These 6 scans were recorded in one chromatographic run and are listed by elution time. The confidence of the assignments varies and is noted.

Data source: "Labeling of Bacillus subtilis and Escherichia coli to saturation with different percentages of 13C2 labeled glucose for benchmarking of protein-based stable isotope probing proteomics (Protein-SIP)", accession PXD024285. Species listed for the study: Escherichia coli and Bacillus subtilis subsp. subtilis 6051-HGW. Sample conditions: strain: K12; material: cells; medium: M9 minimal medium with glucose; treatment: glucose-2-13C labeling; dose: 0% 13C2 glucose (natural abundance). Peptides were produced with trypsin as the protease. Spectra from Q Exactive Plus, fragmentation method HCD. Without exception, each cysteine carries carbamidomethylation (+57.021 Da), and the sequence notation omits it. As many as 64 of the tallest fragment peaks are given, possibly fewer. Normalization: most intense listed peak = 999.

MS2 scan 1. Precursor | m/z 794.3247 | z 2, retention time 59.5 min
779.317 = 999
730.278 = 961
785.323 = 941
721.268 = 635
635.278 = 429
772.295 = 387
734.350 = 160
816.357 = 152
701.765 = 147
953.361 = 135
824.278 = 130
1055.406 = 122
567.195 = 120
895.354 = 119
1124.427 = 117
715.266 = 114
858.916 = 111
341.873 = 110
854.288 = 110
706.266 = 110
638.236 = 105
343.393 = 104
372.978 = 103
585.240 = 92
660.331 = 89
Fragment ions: 635.278 (y5), 734.350 (y6 +V), 1055.406 (y9 +PAD[+37.9469]), 854.288 (b8), 953.361 (b9 +V), 1124.427 (y10-H2O), 701.765 (y12-NH3^2+)
Ranking:
- APNYSPADVAQCEK + a calcium ion in place of two protons (+37.947 Da) (site open) - tentative
Precursor neutral mass: 1586.635 Da

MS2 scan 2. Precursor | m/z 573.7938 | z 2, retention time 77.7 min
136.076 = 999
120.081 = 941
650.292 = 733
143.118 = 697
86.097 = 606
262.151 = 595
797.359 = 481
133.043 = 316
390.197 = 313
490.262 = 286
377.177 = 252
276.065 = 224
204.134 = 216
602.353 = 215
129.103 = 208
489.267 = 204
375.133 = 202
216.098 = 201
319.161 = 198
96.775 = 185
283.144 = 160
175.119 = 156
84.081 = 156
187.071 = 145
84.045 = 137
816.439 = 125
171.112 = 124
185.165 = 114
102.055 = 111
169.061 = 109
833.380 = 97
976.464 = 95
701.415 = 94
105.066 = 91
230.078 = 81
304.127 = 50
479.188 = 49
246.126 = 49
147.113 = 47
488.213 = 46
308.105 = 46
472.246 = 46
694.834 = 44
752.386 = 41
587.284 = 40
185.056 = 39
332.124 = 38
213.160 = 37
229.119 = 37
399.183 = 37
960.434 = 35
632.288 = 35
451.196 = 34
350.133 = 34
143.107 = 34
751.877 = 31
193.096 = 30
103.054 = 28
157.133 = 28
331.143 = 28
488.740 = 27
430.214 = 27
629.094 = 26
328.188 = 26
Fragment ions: 147.113 (y1 +K), 204.134 (y2 +G), 319.161 (y3 +N[+0.9840]), 390.197 (y4 +A), 489.267 (y5 +V), 602.353 (y6 +L), 701.415 (y7 +V), 816.439 (y8 +D), 976.464 (y9 +C), 488.740 (y9^2+), 171.112 (b2 +GI), 331.143 (b3 +C), 129.103 (y1-H2O), 472.246 (y5-NH3), 143.118 (a2), 328.188 (int(DVL)), 375.133 (int(CDV)), 488.213 (int(ICDV)), 84.081 (imm. K-NH3), 86.097 (imm. L/I), 133.043 (imm. C(cam))
Ranking:
- GICDVLVAN[+0.9840]GK - firm
Elemental formula: C48H83N13O17S
Share of listed intensity explained: 36%
Cleavages seen: 9 of 10
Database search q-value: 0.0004
Protein: Isoaspartyl dipeptidase (iadA, P39377)
Position in protein: 24-34
Precursor neutral mass: 1145.573 Da
Order not fixed by the main ion series: G1-I2

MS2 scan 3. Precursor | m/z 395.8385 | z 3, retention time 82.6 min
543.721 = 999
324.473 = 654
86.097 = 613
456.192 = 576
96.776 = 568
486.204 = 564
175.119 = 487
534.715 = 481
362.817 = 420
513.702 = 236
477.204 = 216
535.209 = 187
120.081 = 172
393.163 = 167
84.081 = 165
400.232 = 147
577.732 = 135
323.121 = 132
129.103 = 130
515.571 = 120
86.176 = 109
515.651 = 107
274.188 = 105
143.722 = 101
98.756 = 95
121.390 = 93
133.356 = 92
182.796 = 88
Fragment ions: 175.119 (y1 +R), 400.232 (y3 +PQ), 393.163 (y6^2+ +AFE[+37.9469]), 486.204 (y7^2+ +W), 324.473 (y7^3+), 543.721 (y8^2+ +D), 362.817 (y8^3+), 477.204 (y7-H2O^2+), 534.715 (y8-H2O^2+), 535.209 (y8-NH3^2+), 120.081 (imm. F)
Ranking:
- VDWAFEPQR with a calcium ion in place of two protons (+37.947 Da) (unlocalised) - good
Protein: Enterobactin synthase component B (entB, P0ADI5)
Position in protein: 22-30
Precursor neutral mass: 1184.494 Da

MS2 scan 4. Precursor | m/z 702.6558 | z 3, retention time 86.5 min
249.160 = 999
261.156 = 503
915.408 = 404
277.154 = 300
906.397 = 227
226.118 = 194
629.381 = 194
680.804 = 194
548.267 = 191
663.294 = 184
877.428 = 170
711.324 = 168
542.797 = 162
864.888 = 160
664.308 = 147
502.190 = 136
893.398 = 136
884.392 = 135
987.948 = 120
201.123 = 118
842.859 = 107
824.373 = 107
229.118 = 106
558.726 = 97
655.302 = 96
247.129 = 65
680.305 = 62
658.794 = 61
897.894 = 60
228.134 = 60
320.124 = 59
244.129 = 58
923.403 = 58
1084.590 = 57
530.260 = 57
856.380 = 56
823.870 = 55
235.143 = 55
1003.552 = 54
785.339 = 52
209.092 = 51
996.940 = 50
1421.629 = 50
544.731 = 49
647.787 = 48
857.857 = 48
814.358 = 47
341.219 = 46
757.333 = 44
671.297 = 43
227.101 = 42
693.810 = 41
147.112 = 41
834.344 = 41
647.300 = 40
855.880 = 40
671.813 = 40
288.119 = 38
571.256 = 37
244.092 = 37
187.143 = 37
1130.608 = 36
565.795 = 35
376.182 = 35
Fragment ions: 147.112 (y1 +K), 261.156 (y2 +N), 376.182 (y3 +D), 548.267 (y5 +TA), 663.294 (y6 +D), 877.428 (y8 +TI), 664.308 (y12^2+), 757.333 (y14^2+ +AD), 814.358 (y15^2+ +N), 864.888 (y16^2+ +T), 915.408 (y17^2+ +T), 996.940 (y18^2+ +Y), 277.154 (b2 +LY), 244.129 (y2-NH3), 530.260 (y5-H2O), 655.302 (y12-H2O^2+), 855.880 (y16-H2O^2+), 906.397 (y17-H2O^2+), 647.300 (b6-NH3), 249.160 (a2), 201.123 (int(ID-CO)), 229.118 (int(ID)), 244.092 (int(ADG)), 288.119 (int(DTA)), 856.380 (y16-H2O^2+ 13C)
Ranking:
- LYTTNADGELITIDTADNK with a calcium ion in place of two protons (+37.947 Da) (unlocalised) - good
Protein: Uncharacterized protein YncE (yncE, Q8X9X2)
Position in protein: 199-217
Precursor neutral mass: 2104.946 Da

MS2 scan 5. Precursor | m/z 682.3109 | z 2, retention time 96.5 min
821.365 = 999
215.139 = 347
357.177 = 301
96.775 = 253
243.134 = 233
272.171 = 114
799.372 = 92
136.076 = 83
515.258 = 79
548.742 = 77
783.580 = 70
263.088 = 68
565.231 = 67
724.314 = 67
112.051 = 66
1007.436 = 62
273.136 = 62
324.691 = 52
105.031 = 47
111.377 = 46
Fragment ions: 724.314 (y7), 821.365 (y8 +P), 1007.436 (y9 +W), 243.134 (b2 +LE), 357.177 (b3 +N), 215.139 (a2)
Ranking:
- LENWPPASIADE, carrying a sodium ion in place of a proton (+21.982 Da) at an undetermined site - tentative
Precursor neutral mass: 1362.607 Da

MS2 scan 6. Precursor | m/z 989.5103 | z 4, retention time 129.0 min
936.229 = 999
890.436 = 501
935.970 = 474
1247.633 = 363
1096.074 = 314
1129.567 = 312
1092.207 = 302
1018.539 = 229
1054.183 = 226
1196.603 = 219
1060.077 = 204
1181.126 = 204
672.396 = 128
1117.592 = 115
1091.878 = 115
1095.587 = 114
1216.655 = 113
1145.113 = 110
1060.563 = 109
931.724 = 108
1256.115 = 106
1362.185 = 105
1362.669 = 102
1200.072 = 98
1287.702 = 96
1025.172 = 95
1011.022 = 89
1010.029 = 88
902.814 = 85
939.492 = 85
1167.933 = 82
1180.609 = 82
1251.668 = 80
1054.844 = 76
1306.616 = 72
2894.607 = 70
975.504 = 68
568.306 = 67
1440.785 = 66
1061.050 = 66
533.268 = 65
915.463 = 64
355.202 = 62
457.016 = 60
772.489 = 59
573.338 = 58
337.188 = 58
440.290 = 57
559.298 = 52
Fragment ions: 573.338 (y6), 890.436 (y9 +GME), 1018.539 (y10 +K), 1117.592 (y11 +V), 559.298 (y11^2+), 672.396 (y13^2+ +LI), 1025.172 (y28^3+), 1054.183 (y29^3+ +S), 1091.878 (y30^3+ +L), 1129.567 (y31^3+ +I), 1247.633 (y35^3+), 568.306 (b6), 1362.669 (b25^2+), 1440.785 (y14-H2O), 1092.207 (y30^3+ 13C)
Ranking:
- VNPGSIILSAEMMLRHMGWTEAADLIVKGMEGAINAK selected as M+1 - good
Elemental formula: C172H285N47O51S4
Share of listed intensity explained: 37%
Cleavages seen: 11 of 36
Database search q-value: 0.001
Protein: Isocitrate dehydrogenase [NADP] (icd, P08200)
Position in protein: 351-387
Precursor neutral mass: 3954.012 Da (M+1 peak)
Order not fixed by the main ion series: V1-N2, P3-I6, A10-D24, G29-E31, G32-K37